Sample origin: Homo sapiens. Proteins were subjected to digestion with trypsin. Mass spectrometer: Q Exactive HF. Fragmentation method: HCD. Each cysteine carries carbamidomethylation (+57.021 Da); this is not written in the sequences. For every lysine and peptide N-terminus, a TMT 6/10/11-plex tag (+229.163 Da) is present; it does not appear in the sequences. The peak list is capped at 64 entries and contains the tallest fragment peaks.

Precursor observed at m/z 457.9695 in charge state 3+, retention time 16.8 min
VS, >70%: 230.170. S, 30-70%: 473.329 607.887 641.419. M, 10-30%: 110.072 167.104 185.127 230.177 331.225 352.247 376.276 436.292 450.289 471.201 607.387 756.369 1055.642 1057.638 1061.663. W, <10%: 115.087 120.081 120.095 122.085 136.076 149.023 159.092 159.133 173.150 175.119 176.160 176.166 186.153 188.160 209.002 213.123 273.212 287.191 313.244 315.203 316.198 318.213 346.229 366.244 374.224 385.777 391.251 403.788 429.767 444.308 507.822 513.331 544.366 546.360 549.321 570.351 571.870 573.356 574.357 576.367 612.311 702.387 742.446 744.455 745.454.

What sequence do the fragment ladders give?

The neutral mass is 1370.887 Da for the 3+ precursor at m/z 457.9695.

y series, read from the C-terminus, beginning at water plus a proton (19.018):
y1 376.276: +357.258 = K(+229.16)
y2 473.329: +97.053 = P
y3 544.366: +71.037 = A
y4 641.419: +97.053 = P
Whole peptide (MH+) minus the last y ion: 730.47 = residues not identified by this step

b series, read from the N-terminus, beginning at a proton (1.007):
b1 287.191: +286.184 = G with the terminal +229.16
b2 374.224: +87.033 = S

From b 374.224, y 641.419 and the neutral mass: 357.26 = K(+229.16)

With a calculated mass of 1370.885 Da, GSKPAPK is the matched peptide.

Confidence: 99%
Assignments:
230.170,tag ion
287.191,b1
346.229,a2
366.244,b3^2
374.224,b2
376.276,y1
450.289,b5^2
473.329,y2
544.366,y3
641.419,y4